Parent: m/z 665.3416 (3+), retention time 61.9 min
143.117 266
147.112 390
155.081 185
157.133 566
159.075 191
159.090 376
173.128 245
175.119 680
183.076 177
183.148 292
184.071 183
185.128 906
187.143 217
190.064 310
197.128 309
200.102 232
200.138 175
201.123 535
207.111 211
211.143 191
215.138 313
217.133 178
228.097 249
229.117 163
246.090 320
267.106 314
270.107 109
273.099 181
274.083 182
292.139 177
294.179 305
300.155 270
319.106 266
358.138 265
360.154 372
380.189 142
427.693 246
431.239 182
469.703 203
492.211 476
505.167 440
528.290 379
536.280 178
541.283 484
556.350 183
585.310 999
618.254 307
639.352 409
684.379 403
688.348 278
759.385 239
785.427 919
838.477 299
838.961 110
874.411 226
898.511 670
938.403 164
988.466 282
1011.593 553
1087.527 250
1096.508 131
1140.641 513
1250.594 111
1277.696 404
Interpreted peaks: 147.112 y1, 294.179 y2, 431.239 y3, 528.290 y4, 585.310 y5, 684.379 y6, 785.427 y7, 898.511 y8, 1011.593 y9, 1140.641 y10, 1277.696 y11, 639.352 y11^2, 319.106 b2, 505.167 b4, 618.254 b5, 427.693 b7^2, 492.211 b8^2, 1096.508 b9, 190.064 a1, 155.081 int. GP, 173.128 int. TV-CO, 187.143 int. IT-CO, 197.128 int. IT-H2O, 201.123 int. TV, 215.138 int. IT, 229.117 int. DL, 267.106 int. HE, 292.139 int. GPH, 300.155 int. ADL, 380.189 int. HEI
Proposed peptide: (cam)-C(cam)TADLVHEIITVGPHFK 65%

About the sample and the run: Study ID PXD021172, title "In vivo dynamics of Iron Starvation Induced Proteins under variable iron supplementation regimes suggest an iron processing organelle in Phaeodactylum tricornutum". Sample organism: Phaeodactylum tricornutum. Sample conditions: material: cells. Enzyme used for proteolysis: trypsin. These spectra were measured on Q Exactive Plus.